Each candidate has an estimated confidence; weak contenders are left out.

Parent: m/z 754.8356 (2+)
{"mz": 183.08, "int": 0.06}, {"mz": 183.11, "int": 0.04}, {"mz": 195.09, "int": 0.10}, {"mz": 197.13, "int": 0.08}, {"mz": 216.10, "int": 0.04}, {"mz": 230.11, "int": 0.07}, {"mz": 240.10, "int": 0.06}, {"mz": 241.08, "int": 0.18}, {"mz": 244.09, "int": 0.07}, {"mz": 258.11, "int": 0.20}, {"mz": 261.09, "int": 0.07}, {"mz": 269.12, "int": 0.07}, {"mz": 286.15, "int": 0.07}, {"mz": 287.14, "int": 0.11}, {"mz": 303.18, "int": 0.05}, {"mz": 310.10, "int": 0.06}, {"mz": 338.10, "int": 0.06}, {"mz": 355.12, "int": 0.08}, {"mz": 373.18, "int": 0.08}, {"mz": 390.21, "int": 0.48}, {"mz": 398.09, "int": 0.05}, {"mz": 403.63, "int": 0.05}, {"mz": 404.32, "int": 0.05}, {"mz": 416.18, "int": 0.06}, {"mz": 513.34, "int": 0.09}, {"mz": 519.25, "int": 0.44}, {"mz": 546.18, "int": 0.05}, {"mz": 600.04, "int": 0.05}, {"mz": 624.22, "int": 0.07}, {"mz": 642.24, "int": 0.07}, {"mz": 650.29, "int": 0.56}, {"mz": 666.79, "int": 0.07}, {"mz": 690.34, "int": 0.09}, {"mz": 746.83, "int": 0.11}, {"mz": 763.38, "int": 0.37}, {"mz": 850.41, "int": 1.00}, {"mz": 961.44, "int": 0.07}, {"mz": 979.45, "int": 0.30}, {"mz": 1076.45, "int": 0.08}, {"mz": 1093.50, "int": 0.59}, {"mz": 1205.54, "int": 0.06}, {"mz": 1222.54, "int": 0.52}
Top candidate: SAQENESLMESQR
Probability: 99%
Theoretical neutral mass: 1507.6573 Da
Precursor mass error: -0.4 ppm
Intensity explained: 78%
Bond coverage: 9 of 12
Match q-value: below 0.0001
Source protein: Uncharacterized protein (LMXM_09_1540, E9AN07)
Protein positions: 364-376
Protein's organism: Leishmania mexicana
Observed mass: 1507.657 Da
Fragment ions:
216.10  int SQ
230.11  int QE-CO
240.10  int QE-H2O
244.09  int EN
258.11  int QE
261.09  int ME
269.12  b3-H2O
286.15  y2-NH3
287.14  b3
303.18  y2
373.18  y3-NH3
390.21  y3
416.18  b4
519.25  y4
642.24  b6-NH3
650.29  y5
763.38  y6
850.41  y7
961.44  y8-H2O
979.45  y8
1093.50  y9
1222.54  y10

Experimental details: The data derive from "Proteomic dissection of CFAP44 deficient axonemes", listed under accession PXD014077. The sample derives from Leishmania mexicana MHOM/GT/2001/U1103. Sample details: strain: MHOM/GT/2001/U1103 Cas9 T7; material: flagellar skeletons (axonemes) of promastigotes; genotype: parental (Cas9 T7); extract: detergent- and salt-insoluble flagellar skeleton fraction. The protease here was trypsin. Fragment spectra were generated by HCD and measured on Q Exactive.